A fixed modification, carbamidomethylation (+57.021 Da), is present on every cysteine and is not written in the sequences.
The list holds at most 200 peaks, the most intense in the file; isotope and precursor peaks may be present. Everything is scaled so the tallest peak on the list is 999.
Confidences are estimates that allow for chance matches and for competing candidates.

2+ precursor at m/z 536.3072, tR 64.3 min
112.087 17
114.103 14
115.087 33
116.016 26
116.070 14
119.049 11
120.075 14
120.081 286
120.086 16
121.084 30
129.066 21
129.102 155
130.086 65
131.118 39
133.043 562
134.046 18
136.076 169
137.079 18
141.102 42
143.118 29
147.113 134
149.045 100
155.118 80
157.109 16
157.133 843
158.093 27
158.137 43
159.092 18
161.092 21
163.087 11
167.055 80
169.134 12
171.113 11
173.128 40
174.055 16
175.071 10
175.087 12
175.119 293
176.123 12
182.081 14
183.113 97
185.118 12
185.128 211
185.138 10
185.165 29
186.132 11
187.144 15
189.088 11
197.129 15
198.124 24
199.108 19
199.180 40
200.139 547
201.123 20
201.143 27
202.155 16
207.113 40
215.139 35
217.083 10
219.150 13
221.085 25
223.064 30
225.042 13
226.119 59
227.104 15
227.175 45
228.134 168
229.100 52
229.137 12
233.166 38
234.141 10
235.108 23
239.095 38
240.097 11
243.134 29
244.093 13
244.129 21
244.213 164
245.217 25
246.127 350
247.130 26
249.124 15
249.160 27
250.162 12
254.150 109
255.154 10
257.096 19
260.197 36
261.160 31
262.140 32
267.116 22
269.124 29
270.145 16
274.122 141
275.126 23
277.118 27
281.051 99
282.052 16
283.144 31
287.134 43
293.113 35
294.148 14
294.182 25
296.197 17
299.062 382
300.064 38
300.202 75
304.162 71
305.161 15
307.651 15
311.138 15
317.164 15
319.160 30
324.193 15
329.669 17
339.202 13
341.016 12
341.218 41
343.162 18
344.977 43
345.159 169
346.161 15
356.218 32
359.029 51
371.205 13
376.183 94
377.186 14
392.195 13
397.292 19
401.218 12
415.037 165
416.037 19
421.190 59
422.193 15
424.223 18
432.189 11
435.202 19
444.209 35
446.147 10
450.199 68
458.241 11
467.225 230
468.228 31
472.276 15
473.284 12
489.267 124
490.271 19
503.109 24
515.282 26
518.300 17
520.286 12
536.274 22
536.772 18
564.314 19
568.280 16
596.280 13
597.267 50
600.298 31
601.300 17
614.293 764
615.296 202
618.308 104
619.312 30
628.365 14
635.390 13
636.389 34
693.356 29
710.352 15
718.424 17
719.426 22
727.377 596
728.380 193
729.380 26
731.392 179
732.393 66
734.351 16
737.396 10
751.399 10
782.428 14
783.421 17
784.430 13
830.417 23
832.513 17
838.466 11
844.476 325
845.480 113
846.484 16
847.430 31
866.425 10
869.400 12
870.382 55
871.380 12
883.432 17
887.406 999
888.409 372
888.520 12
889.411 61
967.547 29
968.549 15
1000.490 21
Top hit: NILLEIGGDK (99%)
Molecular formula: C47H82N12O16 | Calculated mass: 1070.5972 Da | Precursor mass error: +2.5 ppm | Share of listed intensity explained: 18% | Cleavages seen: 8 of 9 | Source protein: Uncharacterized protein (EHI_105170, C4M122) | Position in protein: 91-100 | Species: Entamoeba histolytica | Observed mass: 1070.600 Da
Marked peaks: [(129.102, "y1-H2O"), (130.086, "y1-NH3"), (147.113, "y1"), (200.139, "a2"), (201.143, "a2 isotope"), (228.134, "b2"), (229.137, "b2 isotope"), (244.129, "y2-H2O"), (262.140, "y2"), (319.160, "y3"), (324.193, "b3-NH3"), (341.218, "b3"), (376.183, "y4"), (377.186, "y4 isotope"), (489.267, "y5"), (490.271, "y5 isotope"), (600.298, "y6-H2O"), (601.300, "y6-H2O isotope"), (618.308, "y6"), (619.312, "y6 isotope"), (731.392, "y7"), (732.393, "y7 isotope"), (844.476, "y8"), (845.480, "y8 isotope"), (846.484, "y8 2nd isotope")]
Likely interfering peptide: ALCLFYER (2+), giving y1 175.119, b2 185.128, y2 304.162, b3 345.159, b4 458.241, y3 467.225, y4 614.293, y5 727.377, y6 887.406, y7 1000.490

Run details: Taxon: Entamoeba histolytica HM-1:IMSS. Sample details: strain: HM-1:IMSS; material: trophozoites; genotype: empty vector (pEhEx-HA mock); treatment: DSP crosslinking; medium: BIS medium; extract: anti-HA co-immunoprecipitation eluate. Proteolytic enzyme: trypsin. These spectra were measured on Orbitrap Fusion Lumos.